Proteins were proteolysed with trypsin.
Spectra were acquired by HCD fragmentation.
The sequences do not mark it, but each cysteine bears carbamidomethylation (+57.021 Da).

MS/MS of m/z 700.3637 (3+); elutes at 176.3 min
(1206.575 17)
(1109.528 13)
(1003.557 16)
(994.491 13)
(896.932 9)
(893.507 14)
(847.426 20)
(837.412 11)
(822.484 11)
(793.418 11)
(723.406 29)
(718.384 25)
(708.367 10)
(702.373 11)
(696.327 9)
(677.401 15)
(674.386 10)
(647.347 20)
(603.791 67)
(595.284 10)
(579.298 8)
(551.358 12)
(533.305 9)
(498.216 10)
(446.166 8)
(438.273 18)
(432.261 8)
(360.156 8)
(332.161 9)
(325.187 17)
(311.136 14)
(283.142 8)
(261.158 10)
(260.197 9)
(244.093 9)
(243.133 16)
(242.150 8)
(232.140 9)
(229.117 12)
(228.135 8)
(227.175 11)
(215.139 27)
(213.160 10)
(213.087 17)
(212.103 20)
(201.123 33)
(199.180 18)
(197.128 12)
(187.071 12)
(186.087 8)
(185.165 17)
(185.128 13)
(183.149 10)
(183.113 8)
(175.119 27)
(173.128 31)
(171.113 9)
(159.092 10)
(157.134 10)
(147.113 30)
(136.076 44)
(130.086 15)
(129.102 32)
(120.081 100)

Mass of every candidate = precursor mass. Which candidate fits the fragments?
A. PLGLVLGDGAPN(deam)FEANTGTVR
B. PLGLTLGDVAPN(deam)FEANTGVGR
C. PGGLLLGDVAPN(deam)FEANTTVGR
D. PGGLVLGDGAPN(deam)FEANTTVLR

Best fit: C

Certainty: 99%
Interpreted peaks:
120.08  immonium F
171.11  internal-GL
173.13  internal-TV-CO
175.12  y1
183.11  internal-TV-H2O
186.09  internal-AN
199.18  internal-LL-CO
201.12  internal-TV
212.10  b3
213.09  internal-PN(deam)
227.18  internal-LL
228.14  internal-GGL
232.14  y2
325.19  b4
360.16  internal-PN(deam)F
432.26  y4
438.27  b5
533.31  y5
551.36  b6
595.28  y11-NH3(2+)
603.79  y11(2+)
647.35  y6
718.38  y7
723.41  b8
847.43  y8
893.51  b10
994.49  y9
1109.53  y10
1206.58  y11